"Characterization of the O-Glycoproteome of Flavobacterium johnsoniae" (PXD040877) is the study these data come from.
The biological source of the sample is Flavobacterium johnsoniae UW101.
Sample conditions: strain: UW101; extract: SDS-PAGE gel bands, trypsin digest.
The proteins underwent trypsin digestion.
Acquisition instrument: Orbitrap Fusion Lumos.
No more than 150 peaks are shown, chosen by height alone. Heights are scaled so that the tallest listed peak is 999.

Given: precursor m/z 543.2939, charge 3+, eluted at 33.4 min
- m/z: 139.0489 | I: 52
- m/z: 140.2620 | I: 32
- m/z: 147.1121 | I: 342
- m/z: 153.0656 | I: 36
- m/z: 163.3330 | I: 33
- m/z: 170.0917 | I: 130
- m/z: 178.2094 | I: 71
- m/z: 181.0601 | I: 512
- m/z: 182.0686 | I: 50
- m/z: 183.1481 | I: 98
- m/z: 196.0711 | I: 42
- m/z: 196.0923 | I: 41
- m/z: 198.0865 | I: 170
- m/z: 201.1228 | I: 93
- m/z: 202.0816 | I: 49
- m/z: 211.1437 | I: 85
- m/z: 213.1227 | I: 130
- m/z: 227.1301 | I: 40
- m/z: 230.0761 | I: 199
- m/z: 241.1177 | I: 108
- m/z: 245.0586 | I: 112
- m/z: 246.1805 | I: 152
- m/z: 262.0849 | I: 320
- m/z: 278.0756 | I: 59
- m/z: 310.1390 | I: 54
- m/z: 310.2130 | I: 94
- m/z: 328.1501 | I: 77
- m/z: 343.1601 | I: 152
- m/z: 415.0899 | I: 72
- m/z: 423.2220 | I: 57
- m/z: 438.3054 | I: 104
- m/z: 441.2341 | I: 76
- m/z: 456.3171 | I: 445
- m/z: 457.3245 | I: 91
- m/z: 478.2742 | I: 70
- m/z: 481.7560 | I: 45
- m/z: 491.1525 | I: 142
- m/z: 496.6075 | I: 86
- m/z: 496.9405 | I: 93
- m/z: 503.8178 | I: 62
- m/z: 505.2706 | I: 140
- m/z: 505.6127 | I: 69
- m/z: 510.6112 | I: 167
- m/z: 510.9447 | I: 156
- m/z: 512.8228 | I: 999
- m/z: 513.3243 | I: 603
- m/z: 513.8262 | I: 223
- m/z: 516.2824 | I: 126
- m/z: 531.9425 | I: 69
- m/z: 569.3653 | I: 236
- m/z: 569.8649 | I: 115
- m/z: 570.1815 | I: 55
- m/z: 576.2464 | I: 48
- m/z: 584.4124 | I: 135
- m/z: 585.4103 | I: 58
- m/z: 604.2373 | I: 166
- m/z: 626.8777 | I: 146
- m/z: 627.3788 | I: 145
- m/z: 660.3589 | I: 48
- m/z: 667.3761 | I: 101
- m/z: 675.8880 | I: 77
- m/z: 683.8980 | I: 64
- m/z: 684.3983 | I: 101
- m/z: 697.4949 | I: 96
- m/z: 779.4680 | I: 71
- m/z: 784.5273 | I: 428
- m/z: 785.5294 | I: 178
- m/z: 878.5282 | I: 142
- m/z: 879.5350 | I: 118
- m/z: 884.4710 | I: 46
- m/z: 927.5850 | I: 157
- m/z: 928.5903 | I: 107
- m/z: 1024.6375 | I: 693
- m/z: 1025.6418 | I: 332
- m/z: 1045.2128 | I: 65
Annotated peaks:
147.1121	y1 +K
246.1805	y2 +V
456.3171	y4 +PI
584.4124	y5 +K
697.4949	y6 +I
784.5273	y7 +S
927.5850	y8 +E[Methyl]
1024.6375	y9 +P
512.8228	y9^2+
569.3653	y10^2+ +L
626.8777	y11^2+ +D
683.8980	y12^2+ +N
262.0849	b2 +NM[Oxidation]
491.1525	b4 +ND
604.2373	b5 +L
438.3054	y4-H2O
503.8178	y9-H2O^2+
198.0865	b2-CH4SO
245.0586	b2-NH3
576.2464	a5
183.1481	int. LP-CO
201.1228	int. SI
202.0816	int. ND-CO
211.1437	int. LP
213.1227	int. PE[Methyl]-CO
230.0761	int. ND
241.1177	int. PE[Methyl]
310.1390	int. PE[Methyl]S-H2O
310.2130	int. PIV
328.1501	int. PE[Methyl]S
343.1601	int. NDL
441.2341	int. LPE[Methyl]S
457.3245	y4 isotope
513.3243	y9^2+ isotope
513.8262	y9^2+ 2nd isotope
569.8649	y10^2+ isotope
585.4103	y5 isotope
627.3788	y11^2+ isotope
684.3983	y12^2+ isotope
785.5294	y7 isotope
928.5903	y8 isotope
1025.6418	y9 isotope
Sequences that fit:
1. NM[Oxidation]NDLPE[Methyl]SIKPIVK (90%)
Mods: oxidation on M2 and methylation on E7 | Elemental formula: C71H122N18O23S | Calculated monoisotopic mass: 1626.8651 Da | Error: -3.2 ppm | Matched intensity: 73% | Cleavages seen: 11 of 13 | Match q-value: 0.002 | Source protein: ATP synthase subunit alpha (atpA, A5FL34) | Position in protein: 320-333 | Protein's organism: Flavobacterium johnsoniae | Order not shown by the fragments: N1-M2, P11-I12